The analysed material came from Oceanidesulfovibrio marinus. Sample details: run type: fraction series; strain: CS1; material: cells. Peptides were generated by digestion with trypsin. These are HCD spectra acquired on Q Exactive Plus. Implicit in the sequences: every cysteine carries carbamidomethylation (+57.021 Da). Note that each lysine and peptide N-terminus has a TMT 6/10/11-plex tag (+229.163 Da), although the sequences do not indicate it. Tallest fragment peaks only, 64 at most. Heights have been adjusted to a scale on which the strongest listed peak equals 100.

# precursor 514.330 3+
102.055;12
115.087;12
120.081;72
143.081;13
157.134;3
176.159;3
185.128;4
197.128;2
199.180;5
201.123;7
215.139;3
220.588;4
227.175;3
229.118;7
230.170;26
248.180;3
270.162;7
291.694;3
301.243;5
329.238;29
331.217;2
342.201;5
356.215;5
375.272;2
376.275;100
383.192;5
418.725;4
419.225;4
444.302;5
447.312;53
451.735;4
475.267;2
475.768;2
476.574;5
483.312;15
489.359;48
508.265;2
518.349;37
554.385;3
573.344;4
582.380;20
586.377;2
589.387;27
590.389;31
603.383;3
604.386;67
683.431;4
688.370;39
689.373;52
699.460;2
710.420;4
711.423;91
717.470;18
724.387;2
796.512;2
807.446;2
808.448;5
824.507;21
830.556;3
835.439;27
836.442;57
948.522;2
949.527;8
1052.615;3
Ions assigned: y1 376.275 | y2 489.359 | y3 604.386 | y4 717.470 | y5 830.556 | b1 329.238 | b3 483.312 | b4 582.380 | b5 711.423 | b6 824.507 | b8 1052.615 | y3-H2O 586.377 | y4-H2O 699.460 | a1 301.243 | a4 554.385 | a5 683.431 | a6 796.512 | int IL-CO 199.180 | int VE-CO 201.123 | int IL 227.175 | int VE 229.118 | int VEI 342.201 | int EIL 356.215 | int PGVE 383.192 | immonium E 102.055 | intact tag 230.170
Plausible peptides:
* VPGVEILDIK (prob. 0.99)
Modifications: only the fixed ones | Theoretical neutral mass: 1539.9642 Da | Protein: SufD family Fe-S cluster assembly protein (DQK91_11755, A0A6P1ZIQ2) | Residues: 66-75 | Precursor neutral mass: 1539.968 Da | Stretches of unproven order: P2-G3
Another precursor seems to contribute: TLEDFLAAAK/3 at m/z 512.97, with b2 444.302 | y2 447.312 | y3 518.349 | b3 573.344 | y4 589.387 | b4 688.370 | b5 835.439 | b6 948.522